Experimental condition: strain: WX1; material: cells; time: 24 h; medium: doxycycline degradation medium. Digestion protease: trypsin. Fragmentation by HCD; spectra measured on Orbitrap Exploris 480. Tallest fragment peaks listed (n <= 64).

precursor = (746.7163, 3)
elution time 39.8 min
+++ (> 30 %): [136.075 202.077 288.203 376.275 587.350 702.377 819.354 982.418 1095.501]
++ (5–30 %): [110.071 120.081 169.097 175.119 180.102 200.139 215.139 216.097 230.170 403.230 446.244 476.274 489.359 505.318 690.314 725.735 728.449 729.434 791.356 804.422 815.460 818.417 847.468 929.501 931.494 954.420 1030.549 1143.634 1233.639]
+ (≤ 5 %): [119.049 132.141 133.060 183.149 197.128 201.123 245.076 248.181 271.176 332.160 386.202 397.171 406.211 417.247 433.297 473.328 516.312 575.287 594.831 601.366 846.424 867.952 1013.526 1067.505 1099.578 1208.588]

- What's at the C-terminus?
  It is arginine (R).

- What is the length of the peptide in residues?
  It contains 17 residues.

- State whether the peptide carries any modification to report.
  Yes, it carries a TMT 6/10/11-plex tag on the N-terminus and deamidation on N12.

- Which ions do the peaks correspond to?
  b6+	982.418
imm. Y	136.075
b5+	819.354
y2+	288.203
y6+	702.377
y5+	587.350
b7+	1095.501
whole tag	230.170
b4+	690.314
y9+	1030.549
a6+	954.420
y7+	815.460
y1+	175.119
y8+	929.501
y10+	1143.634
TN internal	216.097
a5+	791.356
y3+	403.230
b2+	446.244
LT internal	215.139
b8+	1208.588
DE internal	245.076
y3-NH3+	386.202
b3+	575.287
a7+	1067.505
y9-NH3+	1013.526
y4+	516.312
LT-H2O internal	197.128
y2-NH3+	271.176

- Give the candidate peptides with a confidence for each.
  [TMT6plex]-TDEDEYILTNIN[Deamidated]AIDLR
Assignment confidence: 99%

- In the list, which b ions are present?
  b2, b3, b4, b5, b6, b7 and b8.

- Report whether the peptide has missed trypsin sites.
  Zero missed sites.

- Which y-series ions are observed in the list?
  y1, y2, y3, y4, y5, y6, y7, y8, y9 and y10.